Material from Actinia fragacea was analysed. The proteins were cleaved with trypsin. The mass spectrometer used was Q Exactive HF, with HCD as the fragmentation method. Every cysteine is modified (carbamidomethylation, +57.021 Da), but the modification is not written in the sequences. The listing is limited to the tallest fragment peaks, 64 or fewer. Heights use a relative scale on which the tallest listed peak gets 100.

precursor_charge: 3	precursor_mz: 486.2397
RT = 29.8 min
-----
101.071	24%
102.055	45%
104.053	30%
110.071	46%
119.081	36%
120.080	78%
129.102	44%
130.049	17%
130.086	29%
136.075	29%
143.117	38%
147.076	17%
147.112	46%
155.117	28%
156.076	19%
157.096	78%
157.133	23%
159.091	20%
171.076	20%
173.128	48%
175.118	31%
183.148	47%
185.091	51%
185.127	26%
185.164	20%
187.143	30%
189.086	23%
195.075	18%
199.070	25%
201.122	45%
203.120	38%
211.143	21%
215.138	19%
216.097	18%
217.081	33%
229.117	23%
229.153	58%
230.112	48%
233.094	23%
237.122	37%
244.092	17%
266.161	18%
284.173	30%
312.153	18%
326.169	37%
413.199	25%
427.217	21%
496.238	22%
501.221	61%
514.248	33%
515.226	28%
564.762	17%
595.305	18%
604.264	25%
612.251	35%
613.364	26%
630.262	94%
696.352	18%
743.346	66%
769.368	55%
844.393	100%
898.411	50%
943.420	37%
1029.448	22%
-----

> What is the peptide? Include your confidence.
1) SPIDTVTLECGHK 99%

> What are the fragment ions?
147.112 y(1) +K | 284.173 y(2) +H | 501.221 y(4) +CG | 630.262 y(5) +E | 743.346 y(6) +L | 844.393 y(7) +T | 185.091 b(2) +SP | 413.199 b(4) +ID | 514.248 b(5) +T | 129.102 y(1)-H2O | 130.086 y(1)-NH3 | 266.161 y(2)-H2O | 612.251 y(5)-H2O | 496.238 b(5)-H2O | 595.305 b(6)-H2O | 696.352 b(7)-H2O | 157.096 a(2) | 326.169 int. PID | 427.217 int. PIDT | 102.055 immonium E | 110.071 immonium H

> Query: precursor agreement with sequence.
Using the theoretical m/z of 486.2415, one obtains an error of -3.8 ppm.

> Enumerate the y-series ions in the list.
y1, y2, y4, y5, y6 and y7.

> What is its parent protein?
E3 ubiquitin-protein ligase DZIP3-like (LOC116303851, A0A6P8IQU7, Actinia tenebrosa), residues 340 to 352.